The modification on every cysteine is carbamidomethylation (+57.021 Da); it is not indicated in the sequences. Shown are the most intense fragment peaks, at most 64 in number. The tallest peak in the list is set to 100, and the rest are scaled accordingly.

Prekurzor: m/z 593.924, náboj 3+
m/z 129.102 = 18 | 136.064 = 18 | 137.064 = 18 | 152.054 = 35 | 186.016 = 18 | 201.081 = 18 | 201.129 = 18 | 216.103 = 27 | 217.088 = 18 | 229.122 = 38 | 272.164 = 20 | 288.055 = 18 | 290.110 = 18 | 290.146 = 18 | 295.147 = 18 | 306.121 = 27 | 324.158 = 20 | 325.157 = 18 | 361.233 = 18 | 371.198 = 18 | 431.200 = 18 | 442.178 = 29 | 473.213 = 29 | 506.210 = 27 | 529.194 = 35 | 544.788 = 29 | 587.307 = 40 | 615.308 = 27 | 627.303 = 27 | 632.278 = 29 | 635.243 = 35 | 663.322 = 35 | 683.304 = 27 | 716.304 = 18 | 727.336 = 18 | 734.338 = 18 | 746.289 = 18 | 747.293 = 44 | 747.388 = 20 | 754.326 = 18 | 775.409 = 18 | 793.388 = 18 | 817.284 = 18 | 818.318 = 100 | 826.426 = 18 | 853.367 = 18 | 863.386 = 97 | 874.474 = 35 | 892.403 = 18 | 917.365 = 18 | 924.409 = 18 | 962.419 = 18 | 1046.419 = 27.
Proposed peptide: VETDFAAEVAAM[Oxidation]S[Phospho]KQS
Confidence: medium, 80%
Lower-ranked matches: VETDFAAEVAAM[Oxidation]SKQS[Phospho], very low, 10%
The fragments leave the site open.
Protein: Elongation factor Ts (tsf, P0A6P3); Location: 268-283; Taxon: Escherichia coli; Measured neutral mass: 1778.750 Da
Peak labels, assuming the first: y(7) 818.318; b(8) 863.386; b(2) 229.122; y(4) 529.194; y(9) 1046.419; y(8) 917.365; y(6)-98^2 325.157; y(14)-98^2 727.336; b(7) 734.338

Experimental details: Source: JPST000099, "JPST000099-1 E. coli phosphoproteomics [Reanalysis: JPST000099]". Source species: Escherichia coli. Proteins were proteolysed with trypsin. Instrument for these spectra: TripleTOF 5600.